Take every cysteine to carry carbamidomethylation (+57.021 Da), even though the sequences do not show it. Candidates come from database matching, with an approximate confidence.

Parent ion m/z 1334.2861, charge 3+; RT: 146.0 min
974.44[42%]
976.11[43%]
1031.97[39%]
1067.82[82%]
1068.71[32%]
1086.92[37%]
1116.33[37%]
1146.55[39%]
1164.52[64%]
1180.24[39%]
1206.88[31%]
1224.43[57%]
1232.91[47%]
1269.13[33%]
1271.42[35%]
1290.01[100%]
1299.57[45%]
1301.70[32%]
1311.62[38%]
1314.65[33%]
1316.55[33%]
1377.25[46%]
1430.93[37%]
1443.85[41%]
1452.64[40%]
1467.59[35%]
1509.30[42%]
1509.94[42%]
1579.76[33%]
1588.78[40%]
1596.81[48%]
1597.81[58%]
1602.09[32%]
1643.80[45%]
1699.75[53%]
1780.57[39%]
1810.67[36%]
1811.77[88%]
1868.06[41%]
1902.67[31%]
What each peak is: none made
Sequence: unknown
Neutral mass: 3999.836 Da

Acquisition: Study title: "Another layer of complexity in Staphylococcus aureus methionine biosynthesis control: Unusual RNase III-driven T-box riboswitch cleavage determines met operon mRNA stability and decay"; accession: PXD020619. Source species: Staphylococcus aureus subsp. aureus str. Newman. Enzymatic digestion was performed using trypsin. The peptide ions were fragmented by CID. Low-resolution MS/MS; allow 0.5 m/z on fragment masses.